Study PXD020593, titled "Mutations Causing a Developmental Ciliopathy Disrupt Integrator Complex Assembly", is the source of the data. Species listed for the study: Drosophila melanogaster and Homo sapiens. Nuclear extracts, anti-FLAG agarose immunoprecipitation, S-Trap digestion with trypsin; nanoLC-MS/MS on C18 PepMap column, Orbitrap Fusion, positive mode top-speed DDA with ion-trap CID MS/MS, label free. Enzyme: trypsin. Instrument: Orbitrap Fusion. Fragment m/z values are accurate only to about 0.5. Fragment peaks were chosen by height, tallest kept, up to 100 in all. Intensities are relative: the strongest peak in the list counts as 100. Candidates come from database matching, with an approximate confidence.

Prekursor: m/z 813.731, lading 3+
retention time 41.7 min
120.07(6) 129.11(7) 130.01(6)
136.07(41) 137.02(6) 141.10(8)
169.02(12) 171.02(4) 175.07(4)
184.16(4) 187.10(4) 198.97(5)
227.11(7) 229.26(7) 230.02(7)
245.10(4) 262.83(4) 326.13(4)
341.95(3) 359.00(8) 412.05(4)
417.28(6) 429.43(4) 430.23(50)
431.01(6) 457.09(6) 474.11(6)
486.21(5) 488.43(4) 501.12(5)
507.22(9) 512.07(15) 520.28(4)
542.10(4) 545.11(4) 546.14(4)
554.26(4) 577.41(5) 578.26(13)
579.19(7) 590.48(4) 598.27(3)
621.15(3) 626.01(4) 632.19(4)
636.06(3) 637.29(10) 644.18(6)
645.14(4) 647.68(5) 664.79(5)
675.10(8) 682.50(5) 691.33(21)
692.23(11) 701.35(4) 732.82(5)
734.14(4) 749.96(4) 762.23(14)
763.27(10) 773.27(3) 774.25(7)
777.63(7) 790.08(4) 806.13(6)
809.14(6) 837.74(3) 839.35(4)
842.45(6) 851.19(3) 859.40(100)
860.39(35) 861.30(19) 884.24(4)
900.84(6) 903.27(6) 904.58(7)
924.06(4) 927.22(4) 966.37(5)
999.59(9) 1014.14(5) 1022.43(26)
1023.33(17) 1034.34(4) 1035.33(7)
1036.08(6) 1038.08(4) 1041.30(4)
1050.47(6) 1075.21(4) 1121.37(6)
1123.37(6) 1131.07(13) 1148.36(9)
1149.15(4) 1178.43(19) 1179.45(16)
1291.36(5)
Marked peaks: {"175.07": "y1 +R", "507.22": "y4 +NAF", "578.26": "y5 +A", "691.33": "y6 +I", "762.23": "y7 +A", "859.40": "y8 +P", "430.23": "y8++", "1022.43": "y9 +Y", "512.07": "y9++", "1178.43": "y11 +GV", "359.00": "b3 +NDE", "474.11": "b4 +D", "644.18": "b6 +GL", "773.27": "b7 +E", "1035.33": "b9 +FD", "1148.36": "b10 +L", "341.95": "b3-NH3", "903.27": "b8-NH3", "120.07": "immonium F", "136.07": "immonium Y", "692.23": "y6 iso1", "860.39": "y8 iso1", "1023.33": "y9 iso1", "1179.45": "y11 iso1"}
Matches:
1. NDEDGLEFDLIGVYPAIANAFR (prob. 99%)
Modifications: none; Formula: C110H163N27O36; Calculated mass: 2438.1754 Da; Explained intensity: 52%; Cleavages seen: 14 of 21; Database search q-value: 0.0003; Protein's organism: Drosophila melanogaster; Observed mass: 2438.171 Da